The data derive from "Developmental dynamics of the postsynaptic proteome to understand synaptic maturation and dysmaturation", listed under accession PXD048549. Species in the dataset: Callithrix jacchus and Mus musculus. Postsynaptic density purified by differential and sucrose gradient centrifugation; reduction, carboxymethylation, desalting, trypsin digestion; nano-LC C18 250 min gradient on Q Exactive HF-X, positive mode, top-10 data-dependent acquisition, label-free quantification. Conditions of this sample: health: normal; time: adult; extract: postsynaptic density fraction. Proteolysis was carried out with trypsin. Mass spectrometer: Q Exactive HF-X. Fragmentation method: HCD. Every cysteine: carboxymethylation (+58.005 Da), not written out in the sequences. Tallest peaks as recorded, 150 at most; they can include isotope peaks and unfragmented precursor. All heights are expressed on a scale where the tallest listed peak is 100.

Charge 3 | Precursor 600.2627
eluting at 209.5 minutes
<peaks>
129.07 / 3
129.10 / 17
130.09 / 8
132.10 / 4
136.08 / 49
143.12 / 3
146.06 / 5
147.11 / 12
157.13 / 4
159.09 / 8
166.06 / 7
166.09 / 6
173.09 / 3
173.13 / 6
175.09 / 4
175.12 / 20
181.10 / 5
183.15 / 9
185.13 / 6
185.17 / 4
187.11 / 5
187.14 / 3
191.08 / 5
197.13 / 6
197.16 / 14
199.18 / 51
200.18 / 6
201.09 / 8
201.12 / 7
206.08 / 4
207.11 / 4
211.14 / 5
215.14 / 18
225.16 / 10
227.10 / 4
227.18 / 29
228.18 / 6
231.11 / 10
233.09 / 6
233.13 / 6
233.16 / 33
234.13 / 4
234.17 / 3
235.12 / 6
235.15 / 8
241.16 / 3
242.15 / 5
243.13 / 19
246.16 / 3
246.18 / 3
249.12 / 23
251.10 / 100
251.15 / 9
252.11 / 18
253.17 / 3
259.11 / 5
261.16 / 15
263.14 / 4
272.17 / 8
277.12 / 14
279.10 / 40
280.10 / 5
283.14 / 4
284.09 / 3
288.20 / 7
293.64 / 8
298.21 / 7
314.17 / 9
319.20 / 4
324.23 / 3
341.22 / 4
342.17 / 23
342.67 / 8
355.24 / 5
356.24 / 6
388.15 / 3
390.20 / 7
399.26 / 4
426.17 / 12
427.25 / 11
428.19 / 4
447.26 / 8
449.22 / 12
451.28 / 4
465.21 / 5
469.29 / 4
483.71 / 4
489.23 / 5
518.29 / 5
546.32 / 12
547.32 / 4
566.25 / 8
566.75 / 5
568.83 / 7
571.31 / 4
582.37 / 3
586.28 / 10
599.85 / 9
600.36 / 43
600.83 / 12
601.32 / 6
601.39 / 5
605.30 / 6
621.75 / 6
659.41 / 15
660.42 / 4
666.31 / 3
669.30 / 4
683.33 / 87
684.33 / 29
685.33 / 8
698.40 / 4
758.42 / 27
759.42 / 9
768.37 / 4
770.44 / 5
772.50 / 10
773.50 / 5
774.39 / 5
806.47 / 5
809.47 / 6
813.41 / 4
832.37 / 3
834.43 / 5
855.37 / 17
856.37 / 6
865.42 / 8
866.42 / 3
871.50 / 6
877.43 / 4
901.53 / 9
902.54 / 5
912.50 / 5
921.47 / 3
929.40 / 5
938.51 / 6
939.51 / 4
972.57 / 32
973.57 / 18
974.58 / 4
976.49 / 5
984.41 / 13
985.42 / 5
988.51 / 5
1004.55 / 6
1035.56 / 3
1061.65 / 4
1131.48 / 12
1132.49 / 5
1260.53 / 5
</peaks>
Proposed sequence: DYFLEFEGDPHCLR
Posterior probability: 99%
Mods: only the fixed ones
Precursor error: -0.3 ppm
Explained intensity: 36%
Cleavages seen: 11 of 13
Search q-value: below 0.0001
Order taken from the database: D1-Y2, G8-D9
Fragment assignments: 251.10 is a2, 683.33 is y5, 136.08 is imm(Y), 279.10 is b2, 684.33 is y5 iso1, 342.17 is y5++, 175.12 is y1, 252.11 is a2 iso1, 855.37 is y7, 984.41 is y8, 449.22 is y3, 426.17 is b3, 1131.48 is y9, 586.28 is y4, 685.33 is y5 iso2, 293.64 is y4++, 566.25 is y9++, 342.67 is y5++ iso1, 390.20 is internal FLE, 288.20 is y2, 856.37 is y7 iso1, 1132.49 is y9 iso1, 985.42 is y8 iso1, 566.75 is y9++ iso1, 280.10 is b2 iso1, 1260.53 is y10, 428.19 is y7++, 483.71 is y8-H2O++, 666.31 is y5-NH3